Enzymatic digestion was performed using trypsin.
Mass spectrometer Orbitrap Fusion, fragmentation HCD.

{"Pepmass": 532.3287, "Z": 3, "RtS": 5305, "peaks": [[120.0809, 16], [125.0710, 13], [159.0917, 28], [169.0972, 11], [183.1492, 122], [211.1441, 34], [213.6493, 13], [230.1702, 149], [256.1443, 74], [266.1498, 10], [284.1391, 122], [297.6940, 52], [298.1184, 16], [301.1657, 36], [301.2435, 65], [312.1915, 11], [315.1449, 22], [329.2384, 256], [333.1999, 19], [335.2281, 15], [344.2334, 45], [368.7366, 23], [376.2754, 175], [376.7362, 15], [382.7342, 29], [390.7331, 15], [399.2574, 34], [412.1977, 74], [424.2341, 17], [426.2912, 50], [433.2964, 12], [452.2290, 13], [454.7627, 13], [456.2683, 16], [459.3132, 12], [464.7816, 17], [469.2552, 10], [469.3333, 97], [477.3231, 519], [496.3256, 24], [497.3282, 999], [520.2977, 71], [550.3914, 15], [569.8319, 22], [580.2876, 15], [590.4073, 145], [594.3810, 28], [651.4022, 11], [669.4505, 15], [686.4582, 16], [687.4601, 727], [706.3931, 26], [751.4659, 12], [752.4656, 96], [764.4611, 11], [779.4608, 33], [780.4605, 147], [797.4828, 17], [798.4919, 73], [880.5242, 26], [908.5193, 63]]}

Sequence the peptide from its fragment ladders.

The precursor sits at m/z 532.3287 with charge 3+, so the neutral mass is 1593.964 Da.

We read the y series from the C-terminus, starting from water plus a proton (19.018):
y1 376.2754: +357.2576 = K(+229.16)
y2 477.3231: +101.0477 = T
y3 590.4073: +113.0842 = L/I
y4 687.4601: +97.0528 = P
From the last y ion to the intact peptide (MH+): 907.51 = residues left unassigned

b ladder from the N-terminus, baseline proton = 1.007:
b1 329.2384: +328.2311 = V with the terminal +229.16
b2 426.2912: +97.0528 = P
b3 497.3282: +71.0370 = A
b4 594.3810: +97.0528 = P
b5 780.4605: +186.0795 = W
b6 908.5193: +128.0588 = Q

The peptide that matches is [+229.1629]-VPAPWQPITK[+229.1629], with a calculated mass of 1593.965 Da. The ladders do not distinguish L from I.

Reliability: secure, 99%
Assigned peaks:
376.28	y1
477.32	y2
590.41	y3
687.46	y4
344.23	y4++
329.24	b1
426.29	b2
497.33	b3
594.38	b4
780.46	b5
908.52	b6
459.31	y2-H2O
669.45	y4-H2O
335.23	y4-H2O++
798.49	y5-NH3
399.26	y5-H2O++
301.24	a1
469.33	a3
752.47	a5
880.52	a6
169.10	internal PA
183.15	internal PI-CO
211.14	internal PI
256.14	internal PW-CO
266.15	internal PAP
284.14	internal PW
312.19	internal PIT
315.14	internal WQ
412.20	internal PWQ
452.23	internal PAPW
580.29	internal PAPWQ
159.09	immonium W
230.17	cleaved tag